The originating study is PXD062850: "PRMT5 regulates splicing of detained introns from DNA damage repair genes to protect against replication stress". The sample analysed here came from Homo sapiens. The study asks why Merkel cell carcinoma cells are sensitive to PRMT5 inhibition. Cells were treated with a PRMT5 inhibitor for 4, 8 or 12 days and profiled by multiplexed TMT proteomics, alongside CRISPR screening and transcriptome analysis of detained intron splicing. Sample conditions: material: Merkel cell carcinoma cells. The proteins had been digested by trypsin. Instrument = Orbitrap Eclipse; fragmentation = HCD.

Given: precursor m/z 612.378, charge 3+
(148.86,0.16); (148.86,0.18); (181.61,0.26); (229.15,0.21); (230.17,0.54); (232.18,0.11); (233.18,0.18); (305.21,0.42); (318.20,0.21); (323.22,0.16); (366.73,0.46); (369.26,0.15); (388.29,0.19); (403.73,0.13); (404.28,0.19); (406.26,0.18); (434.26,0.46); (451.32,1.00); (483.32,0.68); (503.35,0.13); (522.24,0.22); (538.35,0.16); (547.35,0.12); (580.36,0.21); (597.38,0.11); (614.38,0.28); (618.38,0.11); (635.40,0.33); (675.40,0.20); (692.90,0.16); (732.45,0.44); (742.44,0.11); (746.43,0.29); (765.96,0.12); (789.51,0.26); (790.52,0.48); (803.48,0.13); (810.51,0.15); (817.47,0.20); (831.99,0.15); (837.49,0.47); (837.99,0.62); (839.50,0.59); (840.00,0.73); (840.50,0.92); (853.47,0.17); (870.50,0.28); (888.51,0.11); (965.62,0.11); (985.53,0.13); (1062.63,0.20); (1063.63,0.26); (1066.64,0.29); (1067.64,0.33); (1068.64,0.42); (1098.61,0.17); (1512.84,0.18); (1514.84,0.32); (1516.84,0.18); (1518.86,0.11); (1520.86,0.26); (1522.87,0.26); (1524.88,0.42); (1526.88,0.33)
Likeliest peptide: (+304.21)-K(+304.21)LDQQYK(+304.21)
Posterior probability: 99%
Calculated mass: 1834.1134 Da
Intensity explained: 21%
Cleavages seen: 6 of 6
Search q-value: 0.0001
Protein: Sin3 histone deacetylase corepressor complex component SDS3 (SUDS3, Q9H7L9)
Position in protein: 101-107
Organism: Homo sapiens
Residues the ladder does not order: none
Peak labels: {"y1": 451.32, "b3^2": 483.32, "tag ion": 305.21, "y2": 614.38, "y4": 870.50, "y6": 1098.61, "y4-17": 853.47, "b6^2": 692.90, "b1^2": 369.26, "y5": 985.53, "b4^2": 547.35, "b3": 965.62, "y3": 742.44}